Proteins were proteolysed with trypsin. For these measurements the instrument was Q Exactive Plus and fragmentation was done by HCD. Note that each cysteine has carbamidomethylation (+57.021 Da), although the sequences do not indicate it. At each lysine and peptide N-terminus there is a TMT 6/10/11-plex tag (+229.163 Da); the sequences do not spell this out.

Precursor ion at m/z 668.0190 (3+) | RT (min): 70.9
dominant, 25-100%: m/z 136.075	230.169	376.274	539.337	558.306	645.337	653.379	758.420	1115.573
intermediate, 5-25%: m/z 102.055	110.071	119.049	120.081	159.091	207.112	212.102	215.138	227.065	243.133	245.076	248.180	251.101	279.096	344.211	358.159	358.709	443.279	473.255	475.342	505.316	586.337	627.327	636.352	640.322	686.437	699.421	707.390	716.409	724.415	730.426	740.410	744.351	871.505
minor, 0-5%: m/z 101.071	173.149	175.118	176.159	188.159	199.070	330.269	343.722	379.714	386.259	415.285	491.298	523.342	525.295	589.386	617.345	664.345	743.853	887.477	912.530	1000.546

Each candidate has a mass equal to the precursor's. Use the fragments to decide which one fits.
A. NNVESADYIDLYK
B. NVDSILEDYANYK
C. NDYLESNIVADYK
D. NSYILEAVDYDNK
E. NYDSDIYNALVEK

Answer: B, NVDSILEDYANYK.

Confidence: 99%
Ion assignments: y1 376.27; y2 539.34; y3 653.38; y4 724.42; y5 887.48; b1 344.21; b2 443.28; b3 558.31; b4 645.34; b5 758.42; b6 871.51; b7 1000.55; b8 1115.57; y3-NH3 636.35; y4-NH3 707.39; b4-H2O 627.33; b5-H2O 740.41; a2 415.29; a4 617.35; a5 730.43; internal-LE-CO 215.14; internal-ED-H2O 227.07; internal-LE 243.13; internal-ED 245.08; internal-DY-CO 251.10; internal-DY 279.10; internal-LED 358.16; immonium E 102.06; immonium Y 136.08; tag ion 230.17